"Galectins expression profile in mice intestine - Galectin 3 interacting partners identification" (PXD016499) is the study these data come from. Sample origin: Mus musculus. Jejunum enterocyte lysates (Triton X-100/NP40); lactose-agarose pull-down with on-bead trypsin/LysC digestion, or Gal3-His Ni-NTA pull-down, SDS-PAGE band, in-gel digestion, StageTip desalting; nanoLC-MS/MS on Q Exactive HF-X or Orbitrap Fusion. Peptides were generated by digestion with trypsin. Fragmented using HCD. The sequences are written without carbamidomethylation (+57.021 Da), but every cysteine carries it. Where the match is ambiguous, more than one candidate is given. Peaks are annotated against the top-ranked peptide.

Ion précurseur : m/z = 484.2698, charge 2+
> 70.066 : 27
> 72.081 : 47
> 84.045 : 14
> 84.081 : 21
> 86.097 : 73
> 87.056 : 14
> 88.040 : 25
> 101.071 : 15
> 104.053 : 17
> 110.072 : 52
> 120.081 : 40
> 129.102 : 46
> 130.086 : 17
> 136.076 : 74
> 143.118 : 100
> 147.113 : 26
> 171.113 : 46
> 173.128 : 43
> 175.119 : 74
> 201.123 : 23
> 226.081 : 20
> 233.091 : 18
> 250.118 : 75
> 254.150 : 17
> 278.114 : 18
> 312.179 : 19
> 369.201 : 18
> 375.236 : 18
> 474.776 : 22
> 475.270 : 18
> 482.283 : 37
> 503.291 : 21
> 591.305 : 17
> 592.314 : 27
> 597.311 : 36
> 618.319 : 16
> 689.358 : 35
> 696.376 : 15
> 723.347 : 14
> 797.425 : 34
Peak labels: 175.12 y1 +R, 312.18 y2 +H, 369.20 y3 +G, 482.28 y4 +L, 597.31 y5 +D, 696.38 y6 +V, 797.43 y7 +T, 171.11 b2 +AV, 254.15 b3-H2O, 143.12 a2, 173.13 VT-CO internal, 201.12 VT internal, 72.08 imm V, 86.10 imm L/I, 88.04 imm D, 110.07 imm H
Rank 1: AVTVDLGHR (confidence 99%)
PTMs: none; Calculated mass: 966.5247 Da; Error: +0.4 ppm; Protein match: Polyribonucleotide nucleotidyltransferase 1, mitochondrial (Pnpt1, Q8K1R3); Protein positions: 46-54; Taxon: Mus musculus; Stretches of unproven order: A1-V2